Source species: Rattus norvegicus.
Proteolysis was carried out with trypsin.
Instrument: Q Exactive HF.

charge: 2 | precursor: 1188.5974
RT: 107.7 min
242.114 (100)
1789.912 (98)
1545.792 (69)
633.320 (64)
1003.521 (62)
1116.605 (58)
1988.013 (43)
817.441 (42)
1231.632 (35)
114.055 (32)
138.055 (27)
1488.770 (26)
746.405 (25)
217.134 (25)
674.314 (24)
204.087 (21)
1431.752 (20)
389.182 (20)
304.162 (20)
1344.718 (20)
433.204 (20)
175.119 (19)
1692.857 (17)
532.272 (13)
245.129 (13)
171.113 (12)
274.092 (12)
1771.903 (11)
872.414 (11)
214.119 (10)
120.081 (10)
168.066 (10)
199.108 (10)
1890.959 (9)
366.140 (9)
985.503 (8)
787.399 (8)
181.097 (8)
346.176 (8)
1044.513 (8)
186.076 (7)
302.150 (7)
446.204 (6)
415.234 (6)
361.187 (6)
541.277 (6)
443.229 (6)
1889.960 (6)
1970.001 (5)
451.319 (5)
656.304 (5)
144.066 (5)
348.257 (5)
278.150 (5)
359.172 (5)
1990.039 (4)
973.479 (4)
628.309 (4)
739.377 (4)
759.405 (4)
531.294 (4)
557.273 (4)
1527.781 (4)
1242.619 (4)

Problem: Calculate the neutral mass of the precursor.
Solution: It comes to 2375.180 Da, via (m/z − 1.00728) × 2.

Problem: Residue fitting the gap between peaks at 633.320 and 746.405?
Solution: The separation is 113.085, consistent with leucine or isoleucine (L/I) at residue mass 113.084.

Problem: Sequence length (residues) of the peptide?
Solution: A total of 21 residues.

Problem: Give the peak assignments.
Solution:
175.119: y(1) +R
304.162: y(2) +E
433.204: y(3) +E
532.272: y(4) +V
633.320: y(5) +T
746.405: y(6) +I
817.441: y(7) +A
1003.521: y(8) +W
1116.605: y(9) +I
1231.632: y(10) +D
1344.718: y(11) +L
1431.752: y(12) +S
1488.770: y(13) +G
1545.792: y(14) +G
1692.857: y(15) +F
1789.912: y(16) +P
1890.959: y(17) +T
1988.013: y(18) +P
114.055: b(1) +[+42.0106]-A
242.114: b(2) +Q
389.182: b(3) +F
985.503: y(8)-H2O
1527.781: y(14)-H2O
1771.903: y(16)-H2O
1970.001: y(18)-H2O
214.119: a(2)
361.187: a(3)
171.113: internal-PT-CO
181.097: internal-PT-H2O
199.108: internal-PT
217.134: internal-FP-CO
245.129: internal-FP
302.150: internal-PFG
346.176: internal-FPT
359.172: internal-PFGG
443.229: internal-FPTP
446.204: internal-PFGGS
557.273: internal-PTPFGG
120.081: imm. F

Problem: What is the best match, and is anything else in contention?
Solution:
1. [+42.0106]-AQFPTPFGGSLDIWAITVEER (confident, 99%)

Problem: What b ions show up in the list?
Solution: b1, b2 and b3.

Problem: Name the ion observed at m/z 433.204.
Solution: m/z 433.204 corresponds to y(3), i.e. the last 3 residues (EER), charge 1+.

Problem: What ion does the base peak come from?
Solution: The annotation at m/z 242.114 is b(2), which stands for the first 2 residues (AQ), charge 1+.

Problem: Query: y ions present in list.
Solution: y1, y2, y3, y4, y5, y6, y7, y8, y9, y10, y11, y12, y13, y14, y15, y16, y17 and y18.